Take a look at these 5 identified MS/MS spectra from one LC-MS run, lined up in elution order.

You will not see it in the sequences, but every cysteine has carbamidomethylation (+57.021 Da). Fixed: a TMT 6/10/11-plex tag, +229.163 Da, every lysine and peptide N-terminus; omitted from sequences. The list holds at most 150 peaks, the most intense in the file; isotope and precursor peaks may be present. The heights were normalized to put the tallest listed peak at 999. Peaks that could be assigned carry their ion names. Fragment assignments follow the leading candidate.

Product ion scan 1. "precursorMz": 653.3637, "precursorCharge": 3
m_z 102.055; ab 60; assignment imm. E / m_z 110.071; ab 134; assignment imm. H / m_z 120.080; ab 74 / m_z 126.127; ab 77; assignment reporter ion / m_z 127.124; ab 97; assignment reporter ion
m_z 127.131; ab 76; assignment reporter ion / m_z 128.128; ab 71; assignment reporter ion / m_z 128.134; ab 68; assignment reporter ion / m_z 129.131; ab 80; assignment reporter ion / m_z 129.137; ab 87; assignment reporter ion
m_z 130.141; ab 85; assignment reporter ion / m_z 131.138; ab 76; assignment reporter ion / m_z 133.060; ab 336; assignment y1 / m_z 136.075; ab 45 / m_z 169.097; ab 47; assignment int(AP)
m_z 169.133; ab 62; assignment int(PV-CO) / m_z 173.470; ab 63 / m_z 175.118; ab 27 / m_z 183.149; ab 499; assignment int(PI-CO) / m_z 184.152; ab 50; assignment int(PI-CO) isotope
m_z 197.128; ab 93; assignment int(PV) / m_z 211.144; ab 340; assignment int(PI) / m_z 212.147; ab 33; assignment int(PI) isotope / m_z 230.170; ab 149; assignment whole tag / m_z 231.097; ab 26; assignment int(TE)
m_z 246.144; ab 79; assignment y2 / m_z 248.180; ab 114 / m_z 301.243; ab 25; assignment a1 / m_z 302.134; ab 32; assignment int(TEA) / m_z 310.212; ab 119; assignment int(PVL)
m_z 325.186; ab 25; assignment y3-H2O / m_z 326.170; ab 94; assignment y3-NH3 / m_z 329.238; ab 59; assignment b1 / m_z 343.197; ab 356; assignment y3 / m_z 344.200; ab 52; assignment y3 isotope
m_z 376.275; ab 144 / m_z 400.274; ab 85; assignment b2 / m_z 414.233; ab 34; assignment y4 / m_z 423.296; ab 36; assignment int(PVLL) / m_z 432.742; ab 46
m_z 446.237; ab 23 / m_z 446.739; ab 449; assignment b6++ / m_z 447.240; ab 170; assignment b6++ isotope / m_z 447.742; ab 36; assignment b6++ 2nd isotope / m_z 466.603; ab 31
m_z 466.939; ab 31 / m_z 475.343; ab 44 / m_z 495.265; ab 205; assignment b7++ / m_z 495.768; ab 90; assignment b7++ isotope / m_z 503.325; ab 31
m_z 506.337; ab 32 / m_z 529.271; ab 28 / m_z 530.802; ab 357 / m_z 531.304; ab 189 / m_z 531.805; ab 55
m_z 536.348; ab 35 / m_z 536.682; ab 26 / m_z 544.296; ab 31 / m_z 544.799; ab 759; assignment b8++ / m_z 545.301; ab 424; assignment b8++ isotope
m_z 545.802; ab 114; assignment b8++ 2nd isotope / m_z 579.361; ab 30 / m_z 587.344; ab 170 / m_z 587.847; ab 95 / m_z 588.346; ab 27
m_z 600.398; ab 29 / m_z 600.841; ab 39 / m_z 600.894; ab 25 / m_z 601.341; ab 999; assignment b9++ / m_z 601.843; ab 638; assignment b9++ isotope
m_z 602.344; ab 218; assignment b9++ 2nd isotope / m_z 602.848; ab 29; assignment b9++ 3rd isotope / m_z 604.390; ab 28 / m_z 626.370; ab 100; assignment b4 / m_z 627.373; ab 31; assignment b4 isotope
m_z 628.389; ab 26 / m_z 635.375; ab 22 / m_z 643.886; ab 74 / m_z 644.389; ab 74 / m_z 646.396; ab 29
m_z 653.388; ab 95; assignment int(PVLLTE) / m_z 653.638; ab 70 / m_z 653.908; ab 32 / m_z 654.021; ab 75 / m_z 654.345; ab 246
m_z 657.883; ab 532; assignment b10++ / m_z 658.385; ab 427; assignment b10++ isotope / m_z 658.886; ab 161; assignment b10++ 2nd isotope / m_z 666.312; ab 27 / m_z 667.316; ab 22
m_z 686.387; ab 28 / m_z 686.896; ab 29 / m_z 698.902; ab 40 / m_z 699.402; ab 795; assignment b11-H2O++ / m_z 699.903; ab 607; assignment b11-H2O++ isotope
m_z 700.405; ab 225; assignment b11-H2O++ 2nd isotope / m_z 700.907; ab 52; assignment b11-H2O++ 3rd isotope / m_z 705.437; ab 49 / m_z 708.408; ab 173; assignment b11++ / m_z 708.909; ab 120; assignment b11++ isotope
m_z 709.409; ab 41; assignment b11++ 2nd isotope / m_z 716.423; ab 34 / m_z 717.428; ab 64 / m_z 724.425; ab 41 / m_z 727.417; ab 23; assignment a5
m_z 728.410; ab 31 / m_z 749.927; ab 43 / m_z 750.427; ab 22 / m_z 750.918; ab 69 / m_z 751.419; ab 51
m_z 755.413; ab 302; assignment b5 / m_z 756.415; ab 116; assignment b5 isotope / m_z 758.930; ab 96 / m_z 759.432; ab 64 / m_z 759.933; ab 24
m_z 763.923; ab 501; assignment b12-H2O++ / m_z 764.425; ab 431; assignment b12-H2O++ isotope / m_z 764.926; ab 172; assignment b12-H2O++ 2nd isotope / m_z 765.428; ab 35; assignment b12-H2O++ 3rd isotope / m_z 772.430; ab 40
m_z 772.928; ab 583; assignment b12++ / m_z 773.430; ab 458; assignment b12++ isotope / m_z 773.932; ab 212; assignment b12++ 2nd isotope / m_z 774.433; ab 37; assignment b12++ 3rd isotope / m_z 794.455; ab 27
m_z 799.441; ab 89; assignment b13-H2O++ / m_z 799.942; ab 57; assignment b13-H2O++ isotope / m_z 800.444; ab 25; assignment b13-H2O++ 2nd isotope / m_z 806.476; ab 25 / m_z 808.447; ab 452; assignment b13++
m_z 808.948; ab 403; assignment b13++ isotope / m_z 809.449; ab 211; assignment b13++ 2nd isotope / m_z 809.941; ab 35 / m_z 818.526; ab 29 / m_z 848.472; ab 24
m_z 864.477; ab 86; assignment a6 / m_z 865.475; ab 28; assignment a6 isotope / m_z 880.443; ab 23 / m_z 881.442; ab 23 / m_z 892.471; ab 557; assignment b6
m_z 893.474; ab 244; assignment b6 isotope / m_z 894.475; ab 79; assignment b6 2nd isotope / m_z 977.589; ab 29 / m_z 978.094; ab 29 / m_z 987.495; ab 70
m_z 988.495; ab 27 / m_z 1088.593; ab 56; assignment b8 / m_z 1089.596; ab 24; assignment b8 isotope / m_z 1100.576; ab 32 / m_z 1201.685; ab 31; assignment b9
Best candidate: VAPEEHPVLLTEAPIN [99%]
Molecular formula: C86[13C]4H145N20[15N]O27
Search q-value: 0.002
Specificity: one end was not made by the enzyme
Stretches of unproven order: P3-E4

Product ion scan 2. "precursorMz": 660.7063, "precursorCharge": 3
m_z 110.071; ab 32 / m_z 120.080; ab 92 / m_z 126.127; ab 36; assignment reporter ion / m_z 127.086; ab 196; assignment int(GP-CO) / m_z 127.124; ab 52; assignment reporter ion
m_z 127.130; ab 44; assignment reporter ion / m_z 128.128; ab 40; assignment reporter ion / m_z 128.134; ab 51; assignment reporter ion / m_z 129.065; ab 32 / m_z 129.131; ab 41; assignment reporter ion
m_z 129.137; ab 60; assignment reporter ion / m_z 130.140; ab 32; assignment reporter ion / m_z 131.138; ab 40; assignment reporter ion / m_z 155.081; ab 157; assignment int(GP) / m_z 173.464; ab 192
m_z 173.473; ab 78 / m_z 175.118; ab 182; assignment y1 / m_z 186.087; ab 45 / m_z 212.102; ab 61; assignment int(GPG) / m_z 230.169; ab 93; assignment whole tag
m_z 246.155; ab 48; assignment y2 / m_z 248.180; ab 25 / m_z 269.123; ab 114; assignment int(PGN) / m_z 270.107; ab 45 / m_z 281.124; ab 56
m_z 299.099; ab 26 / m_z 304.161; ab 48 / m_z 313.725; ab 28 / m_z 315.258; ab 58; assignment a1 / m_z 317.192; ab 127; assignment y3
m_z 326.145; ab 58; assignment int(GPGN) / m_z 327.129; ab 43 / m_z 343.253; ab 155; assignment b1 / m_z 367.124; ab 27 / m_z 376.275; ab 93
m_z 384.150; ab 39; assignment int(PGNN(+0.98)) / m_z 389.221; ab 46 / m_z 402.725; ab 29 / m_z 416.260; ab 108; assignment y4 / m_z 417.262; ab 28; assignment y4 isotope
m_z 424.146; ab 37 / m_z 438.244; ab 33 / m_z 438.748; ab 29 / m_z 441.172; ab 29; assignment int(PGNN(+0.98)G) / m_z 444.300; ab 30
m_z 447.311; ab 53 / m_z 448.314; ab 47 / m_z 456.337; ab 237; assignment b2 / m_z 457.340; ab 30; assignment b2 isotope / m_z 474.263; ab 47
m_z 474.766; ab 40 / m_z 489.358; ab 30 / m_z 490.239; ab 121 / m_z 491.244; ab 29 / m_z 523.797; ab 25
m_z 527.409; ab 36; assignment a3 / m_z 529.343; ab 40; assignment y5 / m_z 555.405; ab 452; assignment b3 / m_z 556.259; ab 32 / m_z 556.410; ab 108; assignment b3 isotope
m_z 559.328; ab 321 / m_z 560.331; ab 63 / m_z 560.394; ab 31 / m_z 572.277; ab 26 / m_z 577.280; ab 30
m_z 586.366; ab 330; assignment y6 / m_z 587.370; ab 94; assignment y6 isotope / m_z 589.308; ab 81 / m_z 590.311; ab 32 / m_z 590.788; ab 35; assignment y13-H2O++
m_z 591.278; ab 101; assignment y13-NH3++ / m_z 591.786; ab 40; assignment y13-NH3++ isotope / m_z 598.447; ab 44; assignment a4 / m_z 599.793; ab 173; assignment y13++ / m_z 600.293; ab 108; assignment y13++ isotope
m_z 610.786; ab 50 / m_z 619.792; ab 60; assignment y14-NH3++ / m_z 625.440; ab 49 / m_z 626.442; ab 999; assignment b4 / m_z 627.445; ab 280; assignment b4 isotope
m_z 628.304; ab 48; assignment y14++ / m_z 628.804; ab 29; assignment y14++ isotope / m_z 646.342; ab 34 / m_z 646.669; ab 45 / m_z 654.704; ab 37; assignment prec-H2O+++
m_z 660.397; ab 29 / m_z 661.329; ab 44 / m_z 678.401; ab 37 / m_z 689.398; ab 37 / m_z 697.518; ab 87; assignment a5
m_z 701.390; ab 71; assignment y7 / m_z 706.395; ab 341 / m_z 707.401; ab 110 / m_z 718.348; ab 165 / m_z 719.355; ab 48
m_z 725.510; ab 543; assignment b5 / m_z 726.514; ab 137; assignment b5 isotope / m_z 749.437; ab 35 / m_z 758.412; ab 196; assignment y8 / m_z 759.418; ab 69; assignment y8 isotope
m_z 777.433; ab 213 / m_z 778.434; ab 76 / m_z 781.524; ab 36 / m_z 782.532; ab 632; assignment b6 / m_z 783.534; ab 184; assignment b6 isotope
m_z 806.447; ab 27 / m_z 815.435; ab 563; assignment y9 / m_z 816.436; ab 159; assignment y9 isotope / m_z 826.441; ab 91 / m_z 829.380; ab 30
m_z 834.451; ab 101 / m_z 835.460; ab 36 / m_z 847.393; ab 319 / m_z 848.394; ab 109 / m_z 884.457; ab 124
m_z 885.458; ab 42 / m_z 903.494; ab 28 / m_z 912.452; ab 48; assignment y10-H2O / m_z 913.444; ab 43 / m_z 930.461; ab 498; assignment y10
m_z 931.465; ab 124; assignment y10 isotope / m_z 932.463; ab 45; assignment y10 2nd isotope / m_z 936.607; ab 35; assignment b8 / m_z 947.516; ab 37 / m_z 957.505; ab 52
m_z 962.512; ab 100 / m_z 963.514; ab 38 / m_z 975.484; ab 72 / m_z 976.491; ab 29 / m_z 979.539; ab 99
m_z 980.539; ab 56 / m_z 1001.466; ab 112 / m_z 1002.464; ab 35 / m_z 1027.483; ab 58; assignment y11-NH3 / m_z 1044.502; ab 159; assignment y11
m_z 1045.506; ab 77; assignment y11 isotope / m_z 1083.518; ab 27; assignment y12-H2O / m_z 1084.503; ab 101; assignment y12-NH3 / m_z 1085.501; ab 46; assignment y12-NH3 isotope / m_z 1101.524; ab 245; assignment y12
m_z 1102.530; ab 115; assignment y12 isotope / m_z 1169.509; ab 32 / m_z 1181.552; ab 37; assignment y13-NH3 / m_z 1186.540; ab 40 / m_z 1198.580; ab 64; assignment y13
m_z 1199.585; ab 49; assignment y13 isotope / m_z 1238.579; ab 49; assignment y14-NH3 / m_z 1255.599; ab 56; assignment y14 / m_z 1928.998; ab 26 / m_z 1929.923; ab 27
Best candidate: ILVAVGPGNN(+0.98)GGDGLVAAR [99%]
Molecular formula: C83[13C]4H147N24[15N]O27
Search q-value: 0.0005
Stretches of unproven order: none

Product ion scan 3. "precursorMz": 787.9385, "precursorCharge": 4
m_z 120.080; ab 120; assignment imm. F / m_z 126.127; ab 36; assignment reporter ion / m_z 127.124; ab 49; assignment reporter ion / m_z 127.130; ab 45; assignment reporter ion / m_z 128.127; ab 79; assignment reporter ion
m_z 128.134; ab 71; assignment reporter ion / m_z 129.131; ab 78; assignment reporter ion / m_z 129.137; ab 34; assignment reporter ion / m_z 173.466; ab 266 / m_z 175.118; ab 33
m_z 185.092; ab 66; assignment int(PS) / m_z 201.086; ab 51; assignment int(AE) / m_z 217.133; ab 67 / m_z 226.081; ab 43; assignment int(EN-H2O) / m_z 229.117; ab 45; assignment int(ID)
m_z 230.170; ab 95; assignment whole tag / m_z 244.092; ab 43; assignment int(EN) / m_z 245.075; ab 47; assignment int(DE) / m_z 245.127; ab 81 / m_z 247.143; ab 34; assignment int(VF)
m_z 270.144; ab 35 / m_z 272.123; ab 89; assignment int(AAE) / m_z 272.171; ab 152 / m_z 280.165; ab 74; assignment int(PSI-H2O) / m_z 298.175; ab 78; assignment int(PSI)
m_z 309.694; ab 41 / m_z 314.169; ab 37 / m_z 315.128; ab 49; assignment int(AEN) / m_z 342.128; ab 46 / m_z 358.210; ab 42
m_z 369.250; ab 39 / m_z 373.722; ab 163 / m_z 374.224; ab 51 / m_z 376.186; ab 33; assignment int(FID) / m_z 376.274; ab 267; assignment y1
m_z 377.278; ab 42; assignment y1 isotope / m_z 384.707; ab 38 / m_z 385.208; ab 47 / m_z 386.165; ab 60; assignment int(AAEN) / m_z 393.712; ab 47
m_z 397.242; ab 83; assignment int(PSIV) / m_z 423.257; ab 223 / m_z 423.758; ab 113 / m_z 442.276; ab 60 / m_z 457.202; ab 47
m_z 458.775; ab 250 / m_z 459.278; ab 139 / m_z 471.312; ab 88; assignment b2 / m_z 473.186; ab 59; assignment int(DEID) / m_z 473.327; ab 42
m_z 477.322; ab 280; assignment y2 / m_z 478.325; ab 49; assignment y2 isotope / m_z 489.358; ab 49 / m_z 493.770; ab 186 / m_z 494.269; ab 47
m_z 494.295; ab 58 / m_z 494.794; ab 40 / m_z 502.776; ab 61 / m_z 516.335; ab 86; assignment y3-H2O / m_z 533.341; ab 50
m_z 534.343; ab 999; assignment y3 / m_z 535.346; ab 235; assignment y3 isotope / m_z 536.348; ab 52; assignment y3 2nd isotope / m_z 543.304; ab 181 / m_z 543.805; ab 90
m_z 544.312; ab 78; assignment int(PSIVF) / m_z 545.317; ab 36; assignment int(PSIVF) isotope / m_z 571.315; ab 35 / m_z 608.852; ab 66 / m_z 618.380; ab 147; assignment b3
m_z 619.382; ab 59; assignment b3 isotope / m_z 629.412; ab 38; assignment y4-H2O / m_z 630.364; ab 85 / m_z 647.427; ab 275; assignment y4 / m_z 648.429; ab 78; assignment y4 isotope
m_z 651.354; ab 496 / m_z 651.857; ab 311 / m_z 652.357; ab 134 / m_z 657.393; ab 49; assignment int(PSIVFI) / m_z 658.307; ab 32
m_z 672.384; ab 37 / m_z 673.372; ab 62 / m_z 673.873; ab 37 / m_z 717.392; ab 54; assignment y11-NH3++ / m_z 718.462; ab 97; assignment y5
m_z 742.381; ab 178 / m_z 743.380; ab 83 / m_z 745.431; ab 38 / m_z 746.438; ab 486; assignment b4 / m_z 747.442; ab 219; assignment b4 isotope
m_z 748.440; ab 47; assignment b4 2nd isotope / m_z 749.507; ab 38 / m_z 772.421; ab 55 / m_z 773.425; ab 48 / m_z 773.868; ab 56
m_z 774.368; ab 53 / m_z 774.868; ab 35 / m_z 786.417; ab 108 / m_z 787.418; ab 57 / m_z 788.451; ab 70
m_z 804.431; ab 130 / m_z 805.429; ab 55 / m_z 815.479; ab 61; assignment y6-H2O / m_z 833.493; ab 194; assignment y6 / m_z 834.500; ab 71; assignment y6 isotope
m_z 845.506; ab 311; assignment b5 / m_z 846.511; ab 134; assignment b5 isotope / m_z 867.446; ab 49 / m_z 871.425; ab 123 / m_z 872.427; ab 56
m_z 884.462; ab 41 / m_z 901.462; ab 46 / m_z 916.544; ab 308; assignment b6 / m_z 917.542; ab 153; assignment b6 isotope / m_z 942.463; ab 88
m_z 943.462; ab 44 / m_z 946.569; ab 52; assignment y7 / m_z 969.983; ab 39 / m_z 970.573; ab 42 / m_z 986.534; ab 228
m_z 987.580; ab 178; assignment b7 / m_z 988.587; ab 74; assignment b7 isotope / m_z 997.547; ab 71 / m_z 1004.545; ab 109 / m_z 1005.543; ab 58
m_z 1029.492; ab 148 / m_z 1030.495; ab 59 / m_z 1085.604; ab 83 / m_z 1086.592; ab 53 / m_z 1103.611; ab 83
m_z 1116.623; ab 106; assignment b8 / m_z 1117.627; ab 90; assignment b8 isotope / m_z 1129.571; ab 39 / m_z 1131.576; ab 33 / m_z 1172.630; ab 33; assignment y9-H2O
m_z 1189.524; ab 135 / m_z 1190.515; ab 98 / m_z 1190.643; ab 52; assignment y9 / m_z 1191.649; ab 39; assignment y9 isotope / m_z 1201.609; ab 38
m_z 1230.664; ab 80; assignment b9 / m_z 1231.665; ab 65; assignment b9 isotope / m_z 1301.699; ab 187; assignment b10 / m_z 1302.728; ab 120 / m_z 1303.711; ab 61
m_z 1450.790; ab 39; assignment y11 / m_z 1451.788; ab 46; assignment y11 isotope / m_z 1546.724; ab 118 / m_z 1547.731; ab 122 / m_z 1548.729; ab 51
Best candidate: QLFQVAAENAPSIVFIDEIDAIGTK via the M+1 peak [98%]
Molecular formula: C138[13C]8H233N31[15N]2O43
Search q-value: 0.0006
Stretches of unproven order: Q1-L2, P11-V14, F15-I16, D17-E18

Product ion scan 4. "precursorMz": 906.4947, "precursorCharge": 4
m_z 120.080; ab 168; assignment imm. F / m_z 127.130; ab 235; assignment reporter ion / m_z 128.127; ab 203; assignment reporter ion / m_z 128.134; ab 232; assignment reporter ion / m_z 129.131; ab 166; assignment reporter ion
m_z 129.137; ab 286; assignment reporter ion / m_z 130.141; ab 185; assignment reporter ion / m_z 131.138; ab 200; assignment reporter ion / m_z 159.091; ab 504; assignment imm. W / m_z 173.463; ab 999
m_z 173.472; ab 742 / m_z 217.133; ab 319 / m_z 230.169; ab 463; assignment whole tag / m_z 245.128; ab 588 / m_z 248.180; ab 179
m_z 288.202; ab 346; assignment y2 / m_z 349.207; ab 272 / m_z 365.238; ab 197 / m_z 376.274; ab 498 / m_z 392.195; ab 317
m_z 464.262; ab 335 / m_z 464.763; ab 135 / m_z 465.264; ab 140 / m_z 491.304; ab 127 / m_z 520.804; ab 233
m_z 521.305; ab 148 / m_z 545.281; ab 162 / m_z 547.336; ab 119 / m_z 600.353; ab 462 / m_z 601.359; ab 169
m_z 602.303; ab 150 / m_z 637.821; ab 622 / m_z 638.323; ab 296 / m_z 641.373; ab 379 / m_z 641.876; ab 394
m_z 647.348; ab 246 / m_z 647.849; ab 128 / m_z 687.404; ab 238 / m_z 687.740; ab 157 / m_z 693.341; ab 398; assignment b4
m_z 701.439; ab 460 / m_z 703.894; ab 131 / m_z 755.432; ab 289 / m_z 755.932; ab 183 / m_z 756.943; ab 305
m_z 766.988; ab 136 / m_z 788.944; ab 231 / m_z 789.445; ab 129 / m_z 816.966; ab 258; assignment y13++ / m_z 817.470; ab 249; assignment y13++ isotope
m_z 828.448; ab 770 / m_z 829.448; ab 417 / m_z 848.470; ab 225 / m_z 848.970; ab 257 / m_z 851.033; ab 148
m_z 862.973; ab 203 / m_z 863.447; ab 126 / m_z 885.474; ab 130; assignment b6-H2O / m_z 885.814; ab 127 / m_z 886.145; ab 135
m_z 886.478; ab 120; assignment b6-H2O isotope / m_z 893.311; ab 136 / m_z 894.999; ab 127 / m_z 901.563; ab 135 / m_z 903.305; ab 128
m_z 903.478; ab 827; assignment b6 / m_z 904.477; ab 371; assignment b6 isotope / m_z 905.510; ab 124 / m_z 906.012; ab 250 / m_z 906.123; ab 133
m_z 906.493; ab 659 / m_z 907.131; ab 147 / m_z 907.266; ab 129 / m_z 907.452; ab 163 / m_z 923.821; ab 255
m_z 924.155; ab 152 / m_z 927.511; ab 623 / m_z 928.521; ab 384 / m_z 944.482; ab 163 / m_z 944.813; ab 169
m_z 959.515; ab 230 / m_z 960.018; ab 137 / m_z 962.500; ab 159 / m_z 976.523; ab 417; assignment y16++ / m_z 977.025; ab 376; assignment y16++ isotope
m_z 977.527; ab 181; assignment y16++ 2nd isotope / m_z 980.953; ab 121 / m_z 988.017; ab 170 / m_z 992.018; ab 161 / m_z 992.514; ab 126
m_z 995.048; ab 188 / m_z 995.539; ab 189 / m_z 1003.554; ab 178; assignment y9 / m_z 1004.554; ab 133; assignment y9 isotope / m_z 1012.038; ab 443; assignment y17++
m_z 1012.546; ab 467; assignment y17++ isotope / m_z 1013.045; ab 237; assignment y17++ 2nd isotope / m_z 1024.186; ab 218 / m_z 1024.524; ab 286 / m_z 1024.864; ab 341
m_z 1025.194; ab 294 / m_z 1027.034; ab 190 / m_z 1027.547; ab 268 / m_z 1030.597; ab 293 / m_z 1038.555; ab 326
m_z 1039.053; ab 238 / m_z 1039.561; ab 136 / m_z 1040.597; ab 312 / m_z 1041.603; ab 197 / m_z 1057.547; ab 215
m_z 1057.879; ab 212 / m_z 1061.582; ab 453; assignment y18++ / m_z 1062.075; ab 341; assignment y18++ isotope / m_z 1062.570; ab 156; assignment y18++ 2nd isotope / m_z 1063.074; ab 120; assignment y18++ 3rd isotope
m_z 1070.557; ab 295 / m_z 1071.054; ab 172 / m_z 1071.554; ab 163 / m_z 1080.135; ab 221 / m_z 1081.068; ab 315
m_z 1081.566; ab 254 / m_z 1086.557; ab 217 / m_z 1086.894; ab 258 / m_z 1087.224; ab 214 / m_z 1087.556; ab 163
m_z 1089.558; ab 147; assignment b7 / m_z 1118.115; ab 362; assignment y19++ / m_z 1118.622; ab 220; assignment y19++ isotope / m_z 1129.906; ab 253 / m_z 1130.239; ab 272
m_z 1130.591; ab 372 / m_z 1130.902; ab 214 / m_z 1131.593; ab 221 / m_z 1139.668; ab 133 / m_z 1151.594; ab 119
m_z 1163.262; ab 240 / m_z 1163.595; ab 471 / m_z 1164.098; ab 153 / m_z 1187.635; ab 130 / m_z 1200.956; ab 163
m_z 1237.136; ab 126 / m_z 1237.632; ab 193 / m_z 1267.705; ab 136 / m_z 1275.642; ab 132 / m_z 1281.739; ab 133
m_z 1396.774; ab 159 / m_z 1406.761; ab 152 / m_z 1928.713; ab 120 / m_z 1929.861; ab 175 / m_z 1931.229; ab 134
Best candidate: NSFDPLWNAILVAGFDSQGKPFLGSVDLR via the M+1 peak [90%]
Molecular formula: C162[13C]8H259N39[15N]2O46
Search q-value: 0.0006
Stretches of unproven order: N1-D4, P5-L6, N8-I10, G14-D16, S17-K20, P21-D27, L28-R29

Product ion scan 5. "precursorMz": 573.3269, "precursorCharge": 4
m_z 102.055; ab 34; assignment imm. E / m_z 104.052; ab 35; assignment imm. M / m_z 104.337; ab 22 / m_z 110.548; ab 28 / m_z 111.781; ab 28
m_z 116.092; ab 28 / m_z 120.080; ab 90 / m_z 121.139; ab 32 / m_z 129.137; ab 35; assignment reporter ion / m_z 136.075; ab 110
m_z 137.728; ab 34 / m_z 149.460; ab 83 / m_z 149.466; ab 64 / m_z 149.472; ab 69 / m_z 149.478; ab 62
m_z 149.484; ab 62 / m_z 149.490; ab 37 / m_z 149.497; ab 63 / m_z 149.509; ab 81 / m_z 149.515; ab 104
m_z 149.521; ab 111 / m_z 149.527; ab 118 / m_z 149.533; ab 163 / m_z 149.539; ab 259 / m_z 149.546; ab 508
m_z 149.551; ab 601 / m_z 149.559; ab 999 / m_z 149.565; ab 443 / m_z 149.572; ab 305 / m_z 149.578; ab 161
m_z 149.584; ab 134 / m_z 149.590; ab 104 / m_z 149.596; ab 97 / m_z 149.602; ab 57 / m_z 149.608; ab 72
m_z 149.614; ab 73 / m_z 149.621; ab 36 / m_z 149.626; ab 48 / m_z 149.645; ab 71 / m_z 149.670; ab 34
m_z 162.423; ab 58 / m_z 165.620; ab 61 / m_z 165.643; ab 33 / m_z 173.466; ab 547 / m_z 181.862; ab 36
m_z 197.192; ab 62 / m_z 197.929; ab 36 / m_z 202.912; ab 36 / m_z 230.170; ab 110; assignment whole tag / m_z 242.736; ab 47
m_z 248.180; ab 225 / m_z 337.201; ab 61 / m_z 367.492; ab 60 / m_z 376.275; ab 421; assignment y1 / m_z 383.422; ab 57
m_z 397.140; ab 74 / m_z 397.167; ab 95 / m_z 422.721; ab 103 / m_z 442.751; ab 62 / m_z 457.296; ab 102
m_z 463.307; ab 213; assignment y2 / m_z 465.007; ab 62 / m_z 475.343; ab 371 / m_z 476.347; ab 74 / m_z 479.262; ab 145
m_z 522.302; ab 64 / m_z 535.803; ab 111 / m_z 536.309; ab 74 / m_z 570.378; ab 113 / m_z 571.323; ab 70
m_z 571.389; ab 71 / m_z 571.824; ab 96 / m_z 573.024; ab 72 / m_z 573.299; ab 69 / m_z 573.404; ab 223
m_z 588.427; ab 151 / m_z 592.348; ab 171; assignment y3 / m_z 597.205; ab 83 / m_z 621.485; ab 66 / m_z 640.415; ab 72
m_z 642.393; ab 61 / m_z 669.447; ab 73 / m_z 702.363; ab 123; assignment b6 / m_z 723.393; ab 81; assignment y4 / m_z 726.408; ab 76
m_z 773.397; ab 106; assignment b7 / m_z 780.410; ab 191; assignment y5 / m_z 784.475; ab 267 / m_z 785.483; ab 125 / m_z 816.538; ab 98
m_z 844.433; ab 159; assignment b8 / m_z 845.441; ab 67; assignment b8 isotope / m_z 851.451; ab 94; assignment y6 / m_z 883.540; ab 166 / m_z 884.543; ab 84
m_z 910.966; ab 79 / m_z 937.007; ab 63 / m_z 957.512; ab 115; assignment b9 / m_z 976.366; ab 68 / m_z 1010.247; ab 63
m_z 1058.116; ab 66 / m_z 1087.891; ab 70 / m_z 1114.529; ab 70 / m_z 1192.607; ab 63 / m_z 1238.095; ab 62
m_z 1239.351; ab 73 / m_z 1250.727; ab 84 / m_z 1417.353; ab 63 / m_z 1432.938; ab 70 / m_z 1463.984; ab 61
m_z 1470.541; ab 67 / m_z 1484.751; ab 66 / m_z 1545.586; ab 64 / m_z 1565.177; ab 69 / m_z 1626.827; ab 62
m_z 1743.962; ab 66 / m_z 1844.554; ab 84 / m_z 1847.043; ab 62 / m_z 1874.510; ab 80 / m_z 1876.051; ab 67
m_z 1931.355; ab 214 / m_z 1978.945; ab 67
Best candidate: DGSGVGAALIALIAAGMESK via the M+1 peak [90%]
Molecular formula: C94[13C]8H175N23[15N]2O31S
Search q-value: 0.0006
Stretches of unproven order: D1-G6, I10-A14

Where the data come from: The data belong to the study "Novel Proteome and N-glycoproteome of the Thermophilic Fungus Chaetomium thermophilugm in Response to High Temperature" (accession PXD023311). Taxonomy: Thermochaetoides thermophila. Conditions of this sample: strain: CGMCC 3.17990; material: mycelium; medium: CCM medium; time: 3 days growth; temperature: 30, 50 and 55 °C mixed in one TMT set; fraction: 6. Proteolysis was carried out with trypsin. Instrument = Q Exactive Plus; fragmentation = HCD.